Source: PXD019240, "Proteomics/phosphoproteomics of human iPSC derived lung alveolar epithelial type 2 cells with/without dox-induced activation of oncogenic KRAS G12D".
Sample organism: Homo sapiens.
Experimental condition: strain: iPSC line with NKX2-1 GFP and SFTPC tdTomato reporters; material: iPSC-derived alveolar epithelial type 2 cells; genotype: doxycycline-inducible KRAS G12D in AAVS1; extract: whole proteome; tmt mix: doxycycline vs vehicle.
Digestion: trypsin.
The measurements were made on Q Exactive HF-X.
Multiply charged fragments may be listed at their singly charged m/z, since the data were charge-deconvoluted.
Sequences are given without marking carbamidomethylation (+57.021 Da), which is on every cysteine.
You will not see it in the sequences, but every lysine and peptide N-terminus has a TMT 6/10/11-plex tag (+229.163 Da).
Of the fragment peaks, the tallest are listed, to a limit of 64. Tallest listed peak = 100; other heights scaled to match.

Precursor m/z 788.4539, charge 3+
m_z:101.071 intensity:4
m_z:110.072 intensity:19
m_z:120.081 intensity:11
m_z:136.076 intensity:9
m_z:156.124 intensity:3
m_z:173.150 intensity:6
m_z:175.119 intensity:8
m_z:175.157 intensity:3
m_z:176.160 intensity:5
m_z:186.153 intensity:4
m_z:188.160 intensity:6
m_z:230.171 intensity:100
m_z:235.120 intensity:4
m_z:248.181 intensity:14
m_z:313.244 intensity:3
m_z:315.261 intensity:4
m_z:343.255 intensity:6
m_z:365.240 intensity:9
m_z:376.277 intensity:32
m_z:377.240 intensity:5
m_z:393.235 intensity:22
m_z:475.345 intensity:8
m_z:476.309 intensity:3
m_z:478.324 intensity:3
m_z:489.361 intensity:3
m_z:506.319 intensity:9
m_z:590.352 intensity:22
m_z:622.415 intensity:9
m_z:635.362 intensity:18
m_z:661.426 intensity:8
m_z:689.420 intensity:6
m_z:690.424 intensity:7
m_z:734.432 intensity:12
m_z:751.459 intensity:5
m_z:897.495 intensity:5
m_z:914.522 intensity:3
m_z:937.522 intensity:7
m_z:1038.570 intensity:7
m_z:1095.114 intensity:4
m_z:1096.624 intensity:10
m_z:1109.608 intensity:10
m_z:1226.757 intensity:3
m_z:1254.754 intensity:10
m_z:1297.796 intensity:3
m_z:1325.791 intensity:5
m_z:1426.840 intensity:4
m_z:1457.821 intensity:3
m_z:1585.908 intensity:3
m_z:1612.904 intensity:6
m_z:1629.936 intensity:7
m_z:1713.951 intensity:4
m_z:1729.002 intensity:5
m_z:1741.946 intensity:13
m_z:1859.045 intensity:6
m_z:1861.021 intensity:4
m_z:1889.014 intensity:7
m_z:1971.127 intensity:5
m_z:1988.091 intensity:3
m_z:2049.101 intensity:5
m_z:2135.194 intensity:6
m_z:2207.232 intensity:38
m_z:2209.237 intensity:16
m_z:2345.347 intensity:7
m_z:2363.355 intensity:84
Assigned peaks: 376.277 y1, 475.345 y2, 622.415 y3, 751.459 y4, 937.522 y6, 1038.570 y7, 1109.608 y8, 1629.936 y10, 1729.002 y11, 1971.127 y13, 393.235 b1, 506.319 b2, 635.362 b3, 734.432 b4, 897.495 b5, 1254.754 b6, 1325.791 b7, 1426.840 b8, 1612.904 b10, 1741.946 b11, 1889.014 b12, 1988.091 b13, 365.240 a1, 478.324 a2, 1226.757 a6, 1297.796 a7, 1713.951 a11, 1861.021 a12, 2363.355 precursor, 120.081 imm(F), 136.076 imm(Y), 230.171 tag ion
Proposed sequence: YIEVYKATGEEFVK, 99%
Molecular formula: C103[13C]12H178N19[15N]3O30; Monoisotopic mass: 2362.3393 Da; Precursor mass error: +0.2 ppm; Share of listed intensity explained: 64%; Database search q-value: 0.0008; Protein: Epithelial splicing regulatory protein 2 (ESRP2, Q9H6T0); Residues: 326-339; Taxon: Homo sapiens; Observed mass: 2362.340 Da; Order not fixed by the main ion series: G9-E10